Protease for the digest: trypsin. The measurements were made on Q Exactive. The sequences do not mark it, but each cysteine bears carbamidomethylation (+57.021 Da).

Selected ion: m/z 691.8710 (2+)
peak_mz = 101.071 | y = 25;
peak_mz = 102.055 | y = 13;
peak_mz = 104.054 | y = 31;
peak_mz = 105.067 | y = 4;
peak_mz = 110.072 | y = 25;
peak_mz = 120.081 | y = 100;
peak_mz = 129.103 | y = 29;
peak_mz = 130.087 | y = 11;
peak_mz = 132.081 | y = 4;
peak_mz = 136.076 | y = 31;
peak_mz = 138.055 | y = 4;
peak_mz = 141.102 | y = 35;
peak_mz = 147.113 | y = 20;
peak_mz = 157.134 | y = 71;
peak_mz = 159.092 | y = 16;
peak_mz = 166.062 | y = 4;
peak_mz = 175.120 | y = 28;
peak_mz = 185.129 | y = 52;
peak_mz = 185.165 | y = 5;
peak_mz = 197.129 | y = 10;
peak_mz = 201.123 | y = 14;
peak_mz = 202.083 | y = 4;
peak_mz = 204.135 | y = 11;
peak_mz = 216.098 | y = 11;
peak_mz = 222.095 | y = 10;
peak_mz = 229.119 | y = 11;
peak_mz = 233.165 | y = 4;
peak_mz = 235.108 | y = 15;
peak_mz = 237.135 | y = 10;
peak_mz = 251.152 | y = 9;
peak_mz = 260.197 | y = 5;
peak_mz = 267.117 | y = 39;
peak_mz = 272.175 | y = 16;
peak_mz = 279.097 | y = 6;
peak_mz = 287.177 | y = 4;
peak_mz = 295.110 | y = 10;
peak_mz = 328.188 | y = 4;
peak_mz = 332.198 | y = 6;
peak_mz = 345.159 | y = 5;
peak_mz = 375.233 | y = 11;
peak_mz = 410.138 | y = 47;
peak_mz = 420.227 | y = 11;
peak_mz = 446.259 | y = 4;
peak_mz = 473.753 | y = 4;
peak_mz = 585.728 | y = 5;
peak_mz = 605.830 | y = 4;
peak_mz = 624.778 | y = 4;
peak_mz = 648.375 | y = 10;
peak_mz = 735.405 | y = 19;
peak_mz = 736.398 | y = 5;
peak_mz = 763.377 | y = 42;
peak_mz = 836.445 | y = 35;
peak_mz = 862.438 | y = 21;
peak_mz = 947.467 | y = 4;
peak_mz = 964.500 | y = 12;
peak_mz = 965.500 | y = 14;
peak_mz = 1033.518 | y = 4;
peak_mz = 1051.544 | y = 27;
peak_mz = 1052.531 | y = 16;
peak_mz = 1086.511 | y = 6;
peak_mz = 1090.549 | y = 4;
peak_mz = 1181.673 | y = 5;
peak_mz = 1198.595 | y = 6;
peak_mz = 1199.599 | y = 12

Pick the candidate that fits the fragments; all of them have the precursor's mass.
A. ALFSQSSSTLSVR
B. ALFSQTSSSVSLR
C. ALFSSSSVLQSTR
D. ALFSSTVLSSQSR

Choose B, ALFSQTSSSVSLR.

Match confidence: secure, 99%
Annotation: 120.081 Imm-F | 157.134 a2 | 185.129 b2 | 836.445 y8 | 175.120 y1 | 1051.544 y10 | 101.071 Imm-Q | 735.405 y7 | 965.500 y9 13C | 964.500 y9 | 375.233 y3 | 648.375 y6 | 1198.595 y11 | 332.198 b3 | 1033.518 y10-H2O | 947.467 y9-NH3 | 473.753 y9-H2O++